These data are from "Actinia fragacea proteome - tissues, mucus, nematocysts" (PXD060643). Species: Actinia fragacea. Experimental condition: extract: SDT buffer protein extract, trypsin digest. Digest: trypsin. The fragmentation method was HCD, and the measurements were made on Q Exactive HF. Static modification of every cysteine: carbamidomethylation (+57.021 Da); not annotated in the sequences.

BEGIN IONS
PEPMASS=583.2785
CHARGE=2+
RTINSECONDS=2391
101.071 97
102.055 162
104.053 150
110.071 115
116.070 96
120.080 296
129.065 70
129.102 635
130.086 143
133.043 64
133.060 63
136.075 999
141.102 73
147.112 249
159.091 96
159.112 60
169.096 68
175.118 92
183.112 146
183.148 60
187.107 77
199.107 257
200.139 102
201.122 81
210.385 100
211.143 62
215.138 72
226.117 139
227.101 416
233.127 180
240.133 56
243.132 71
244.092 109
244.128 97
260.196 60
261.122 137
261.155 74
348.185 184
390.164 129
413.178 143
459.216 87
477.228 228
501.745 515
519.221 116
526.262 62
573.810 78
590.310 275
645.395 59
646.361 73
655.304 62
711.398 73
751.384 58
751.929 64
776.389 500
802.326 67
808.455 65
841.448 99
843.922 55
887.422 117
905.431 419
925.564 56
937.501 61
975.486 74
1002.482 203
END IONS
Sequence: YPEWLESNK (0.99)
Chemical formula: C54H76N12O17
Calculated mass: 1164.5451 Da
Precursor mass error: -2.3 ppm
Bond coverage: 8 of 8
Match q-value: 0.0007
From protein: Peroxin-19 (LOC116295306, A0A6P8HUJ7)
Location: 217-225
Measured neutral mass: 1164.542 Da
Order not shown by the fragments: none
Fragment annotation: 136.08: imm(Y) | 129.10: y1-H2O | 501.75: y8(2+) | 776.39: y6 | 905.43: y7 | 227.10: int PE | 590.31: y5 | 199.11: int PE-CO | 147.11: y1 | 477.23: y4 | 1002.48: y8 | 348.19: y3 | 233.13: a2 | 102.06: imm(E) | 130.09: y1-NH3 | 413.18: int PEW | 261.12: b2 | 390.16: b3 | 887.42: y7-H2O | 244.13: y2-NH3 | 159.09: imm(W) | 459.22: y4-H2O | 261.16: y2 | 215.14: int LE-CO | 243.13: int LE | 655.30: int PEWLE | 526.26: int PEWL